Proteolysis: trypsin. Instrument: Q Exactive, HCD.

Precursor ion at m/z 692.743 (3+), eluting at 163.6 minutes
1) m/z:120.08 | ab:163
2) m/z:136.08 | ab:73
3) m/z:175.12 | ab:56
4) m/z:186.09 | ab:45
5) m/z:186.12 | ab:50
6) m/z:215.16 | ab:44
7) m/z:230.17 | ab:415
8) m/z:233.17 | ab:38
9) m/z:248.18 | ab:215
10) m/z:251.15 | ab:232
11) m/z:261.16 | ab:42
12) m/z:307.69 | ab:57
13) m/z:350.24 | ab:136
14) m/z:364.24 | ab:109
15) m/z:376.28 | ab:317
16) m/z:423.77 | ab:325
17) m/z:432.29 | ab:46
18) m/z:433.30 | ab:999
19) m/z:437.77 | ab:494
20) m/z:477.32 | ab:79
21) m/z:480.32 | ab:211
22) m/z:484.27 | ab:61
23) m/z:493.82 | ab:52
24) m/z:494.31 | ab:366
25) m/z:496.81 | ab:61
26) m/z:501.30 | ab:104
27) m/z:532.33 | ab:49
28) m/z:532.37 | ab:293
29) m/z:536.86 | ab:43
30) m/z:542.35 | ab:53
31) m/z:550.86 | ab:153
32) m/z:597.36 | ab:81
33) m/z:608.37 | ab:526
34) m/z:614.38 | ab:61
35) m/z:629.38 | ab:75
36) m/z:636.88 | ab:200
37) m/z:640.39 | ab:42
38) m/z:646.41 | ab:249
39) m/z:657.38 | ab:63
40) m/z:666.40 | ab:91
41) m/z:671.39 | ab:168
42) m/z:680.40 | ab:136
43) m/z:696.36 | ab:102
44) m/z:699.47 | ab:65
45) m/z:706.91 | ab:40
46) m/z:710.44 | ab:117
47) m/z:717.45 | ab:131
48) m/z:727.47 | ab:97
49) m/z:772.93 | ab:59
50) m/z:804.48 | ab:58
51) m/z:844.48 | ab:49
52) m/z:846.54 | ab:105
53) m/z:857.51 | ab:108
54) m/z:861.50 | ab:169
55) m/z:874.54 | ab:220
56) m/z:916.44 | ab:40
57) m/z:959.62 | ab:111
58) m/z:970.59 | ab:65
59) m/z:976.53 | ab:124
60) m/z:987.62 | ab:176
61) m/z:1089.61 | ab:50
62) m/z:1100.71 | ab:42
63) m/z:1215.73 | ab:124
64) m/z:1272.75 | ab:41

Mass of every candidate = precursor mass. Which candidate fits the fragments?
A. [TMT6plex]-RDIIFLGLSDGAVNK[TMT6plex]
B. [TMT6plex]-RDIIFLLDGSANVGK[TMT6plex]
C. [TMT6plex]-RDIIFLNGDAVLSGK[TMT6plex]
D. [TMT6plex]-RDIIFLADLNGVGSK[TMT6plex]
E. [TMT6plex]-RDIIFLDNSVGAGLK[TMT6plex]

Result: B, [TMT6plex]-RDIIFLLDGSANVGK[TMT6plex]. Ion matches (b and y): 14 for A, 27 for B, 13 for C, 12 for D and 12 for E.

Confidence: confident
Peak labels: 120.08 [F immonium], 186.09 [AN internal], 230.17 [cleaved tag], 233.17 [IF-CO internal], 251.15 [b2 2+], 261.16 [IF internal], 307.69 [b3 2+], 364.24 [b4 2+], 376.28 [y1], 433.30 [y2], 437.77 [b5 2+], 484.27 [b2-NH3], 494.31 [b6 2+], 501.30 [b2], 532.37 [y3], 550.86 [b7 2+], 597.36 [b3-NH3], 608.37 [b8 2+], 614.38 [b3], 629.38 [y4-NH3], 636.88 [b9 2+], 646.41 [y4], 671.39 [b10-H2O 2+], 680.40 [b10 2+], 699.47 [a4], 706.91 [b11-H2O 2+], 710.44 [b4-NH3], 717.45 [y5], 727.47 [b4], 772.93 [b12 2+], 804.48 [y6], 844.48 [y7-NH3], 846.54 [a5], 857.51 [b5-NH3], 861.50 [y7], 874.54 [b5], 959.62 [a6], 970.59 [b6-NH3], 976.53 [y8], 987.62 [b6], 1089.61 [y9], 1100.71 [b7], 1215.73 [b8], 1272.75 [b9]